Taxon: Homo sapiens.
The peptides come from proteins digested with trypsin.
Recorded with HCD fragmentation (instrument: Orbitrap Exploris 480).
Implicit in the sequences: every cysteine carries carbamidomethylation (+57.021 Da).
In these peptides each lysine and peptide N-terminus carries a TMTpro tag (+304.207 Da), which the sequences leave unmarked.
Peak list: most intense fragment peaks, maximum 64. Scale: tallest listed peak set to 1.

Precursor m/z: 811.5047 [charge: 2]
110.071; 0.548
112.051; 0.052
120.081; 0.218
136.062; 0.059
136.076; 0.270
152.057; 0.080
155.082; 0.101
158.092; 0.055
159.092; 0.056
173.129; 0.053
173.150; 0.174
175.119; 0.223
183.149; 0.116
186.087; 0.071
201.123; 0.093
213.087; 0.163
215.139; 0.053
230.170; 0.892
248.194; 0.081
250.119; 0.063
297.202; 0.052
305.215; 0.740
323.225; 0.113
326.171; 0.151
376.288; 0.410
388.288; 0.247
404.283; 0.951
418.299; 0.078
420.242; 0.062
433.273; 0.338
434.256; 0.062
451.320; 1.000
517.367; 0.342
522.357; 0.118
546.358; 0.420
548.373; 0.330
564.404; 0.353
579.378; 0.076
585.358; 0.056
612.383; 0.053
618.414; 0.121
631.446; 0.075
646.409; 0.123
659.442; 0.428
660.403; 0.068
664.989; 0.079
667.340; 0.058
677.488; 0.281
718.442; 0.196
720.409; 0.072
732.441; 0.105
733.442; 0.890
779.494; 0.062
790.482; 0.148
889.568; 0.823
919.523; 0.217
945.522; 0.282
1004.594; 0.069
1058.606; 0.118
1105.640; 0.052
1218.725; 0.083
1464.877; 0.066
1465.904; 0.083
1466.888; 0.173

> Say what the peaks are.
451.320 y_1 +K
564.404 y_2 +L
677.488 y_3 +I
889.568 y_5 +PD
1004.594 y_6 +D
1105.640 y_7 +T
1218.725 y_8 +I
404.283 b_1 +V
517.367 b_2 +I
618.414 b_3 +T
733.442 b_4 +D
945.522 b_6 +PD
1058.606 b_7 +I
376.288 a_1
213.087 internal DP
215.139 internal IT
326.171 internal PDI
305.215 intact tag

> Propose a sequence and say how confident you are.
VITDPDILK
Reliability: 0.99
Other contenders: none

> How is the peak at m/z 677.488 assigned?
At m/z 677.488 the ion is y_3, which denotes the last 3 residues (ILK), charge 1+.

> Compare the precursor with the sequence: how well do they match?
Since the calculated m/z is 811.5047, the error works out to +0.1 ppm.